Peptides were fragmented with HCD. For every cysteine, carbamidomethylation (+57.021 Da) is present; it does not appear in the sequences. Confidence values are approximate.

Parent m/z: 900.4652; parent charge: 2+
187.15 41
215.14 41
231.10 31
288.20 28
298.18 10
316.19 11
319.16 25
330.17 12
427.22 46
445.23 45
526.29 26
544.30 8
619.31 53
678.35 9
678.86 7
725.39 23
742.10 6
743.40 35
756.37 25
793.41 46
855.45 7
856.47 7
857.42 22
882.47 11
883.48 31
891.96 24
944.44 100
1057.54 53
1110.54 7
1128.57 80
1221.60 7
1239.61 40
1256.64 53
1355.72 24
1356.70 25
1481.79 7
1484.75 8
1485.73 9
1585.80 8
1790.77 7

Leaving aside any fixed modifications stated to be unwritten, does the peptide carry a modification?
Modifications to report: none.

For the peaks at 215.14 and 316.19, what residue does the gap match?
The peaks are 101.05 apart, matching threonine (T) with residue mass 101.05.

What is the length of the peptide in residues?
Its length is 18 residues.

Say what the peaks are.
a2 = 187.15; b2 = 215.14; int. TE = 231.10; b3-H2O = 298.18; b3 = 316.19; y3 = 319.16; int. TEV = 330.17; b4-H2O = 427.22; b4 = 445.23; b5-H2O = 526.29; b5 = 544.30; y7 = 619.31; y14++ = 678.35; b7-H2O = 725.39; b7 = 743.40; y8 = 756.37; y16++ = 793.41; y9 = 857.42; precursor-NH3++ = 891.96; y10 = 944.44; y11 = 1057.54; y12 = 1128.57; b12-NH3 = 1221.60; y13-NH3 = 1239.61; y13 = 1256.64; y14 = 1355.72; b15 = 1481.79; y15 = 1484.75; y16 = 1585.80

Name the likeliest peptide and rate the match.
1. TLTEVQAISTHGGSVGDK | 99%

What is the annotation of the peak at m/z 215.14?
Identity of m/z 215.14: b2 - the first 2 residues (TL), charge 1+.

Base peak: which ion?
What appears at m/z 944.44 is y10, namely the last 10 residues (STHGGSVGDK), charge 1+.